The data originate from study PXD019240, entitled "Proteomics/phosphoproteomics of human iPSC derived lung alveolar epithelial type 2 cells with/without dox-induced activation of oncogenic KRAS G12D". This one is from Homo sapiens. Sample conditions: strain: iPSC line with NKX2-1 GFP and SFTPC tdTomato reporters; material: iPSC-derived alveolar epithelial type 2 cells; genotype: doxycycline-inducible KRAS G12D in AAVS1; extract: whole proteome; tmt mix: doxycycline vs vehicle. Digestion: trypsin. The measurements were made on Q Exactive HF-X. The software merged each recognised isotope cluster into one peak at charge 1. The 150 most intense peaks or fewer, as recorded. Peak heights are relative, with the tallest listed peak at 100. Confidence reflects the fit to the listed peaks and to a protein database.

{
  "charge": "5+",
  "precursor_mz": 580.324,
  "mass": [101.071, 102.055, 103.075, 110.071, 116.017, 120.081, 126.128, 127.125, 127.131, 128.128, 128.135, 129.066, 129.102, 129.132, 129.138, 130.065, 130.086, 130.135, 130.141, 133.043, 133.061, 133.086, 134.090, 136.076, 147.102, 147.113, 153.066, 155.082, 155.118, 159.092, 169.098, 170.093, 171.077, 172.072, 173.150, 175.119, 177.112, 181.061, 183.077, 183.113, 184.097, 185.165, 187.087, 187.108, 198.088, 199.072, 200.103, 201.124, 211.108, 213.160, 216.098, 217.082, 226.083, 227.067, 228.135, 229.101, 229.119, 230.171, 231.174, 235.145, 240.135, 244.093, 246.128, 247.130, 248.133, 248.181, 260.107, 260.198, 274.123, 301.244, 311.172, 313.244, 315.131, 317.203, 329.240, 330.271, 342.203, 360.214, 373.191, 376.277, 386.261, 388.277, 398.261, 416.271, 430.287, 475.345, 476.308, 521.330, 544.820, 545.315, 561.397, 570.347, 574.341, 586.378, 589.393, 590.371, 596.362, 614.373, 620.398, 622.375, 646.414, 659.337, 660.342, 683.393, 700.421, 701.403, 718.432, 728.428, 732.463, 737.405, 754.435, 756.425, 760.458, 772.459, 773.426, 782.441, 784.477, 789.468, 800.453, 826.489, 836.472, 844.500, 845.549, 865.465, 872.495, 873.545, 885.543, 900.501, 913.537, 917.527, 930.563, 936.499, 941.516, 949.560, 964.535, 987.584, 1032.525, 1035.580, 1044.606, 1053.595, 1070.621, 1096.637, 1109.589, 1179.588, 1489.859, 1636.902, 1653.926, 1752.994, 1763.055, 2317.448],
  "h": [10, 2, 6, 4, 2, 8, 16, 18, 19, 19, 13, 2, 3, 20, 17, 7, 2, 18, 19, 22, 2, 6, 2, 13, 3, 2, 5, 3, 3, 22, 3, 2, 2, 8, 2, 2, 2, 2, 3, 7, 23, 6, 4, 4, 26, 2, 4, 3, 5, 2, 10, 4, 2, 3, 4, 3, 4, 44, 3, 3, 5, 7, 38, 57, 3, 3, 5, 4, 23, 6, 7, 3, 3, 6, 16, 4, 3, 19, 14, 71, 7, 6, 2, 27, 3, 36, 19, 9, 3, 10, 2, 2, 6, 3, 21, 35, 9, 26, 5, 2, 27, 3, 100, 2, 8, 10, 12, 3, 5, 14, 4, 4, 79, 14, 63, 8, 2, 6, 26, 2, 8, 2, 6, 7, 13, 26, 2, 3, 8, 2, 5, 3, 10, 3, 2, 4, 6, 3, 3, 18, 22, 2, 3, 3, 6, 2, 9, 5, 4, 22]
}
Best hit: (tmt)-VTDDLVC(cam)LVYK(tmt)TDQAQDVK(tmt) - 99%
Mods: a TMT 6/10/11-plex tag on the N-terminus, carbamidomethylation on C7, a TMT 6/10/11-plex tag on K11 and a TMT 6/10/11-plex tag on K19
Calculated mass: 2896.5824 Da
Matched intensity: 44%
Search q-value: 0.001
From protein: Signal recognition particle 9 kDa protein (SRP9, P49458)
Precursor neutral mass: 2896.584 Da
Labelled peaks: b4 (660.34); y1 (376.28); b5 (773.43); whole tag (230.17); y2 (475.35); y3 (590.37); C(cam) immonium (133.04); tag reporter (129.13); tag reporter (128.13); tag reporter (127.13); tag reporter (130.14); tag reporter (127.13); tag reporter (130.14); tag reporter (129.14); b1 (329.24); tag reporter (126.13); int. LVC(cam) (373.19); int. YK(tmt)TD (737.41); Y immonium (136.08); b6 (872.50); tag reporter (128.14); y4 (718.43); b3 (545.32); Q immonium (101.07); y4-NH3 (701.40); y10 (1653.93); y4-H2O (700.42); y5 (789.47); int. K(tmt)TD (574.34); a1 (301.24); b7 (1032.53); int. VYK(tmt) (620.40); y11 (1752.99); int. DQA (315.13); b2 (430.29); y6-NH3 (900.50); whole tag isotope (231.17); y10-NH3 (1636.90); int. YK(tmt)T (622.38); y6 (917.53); a6 (844.50)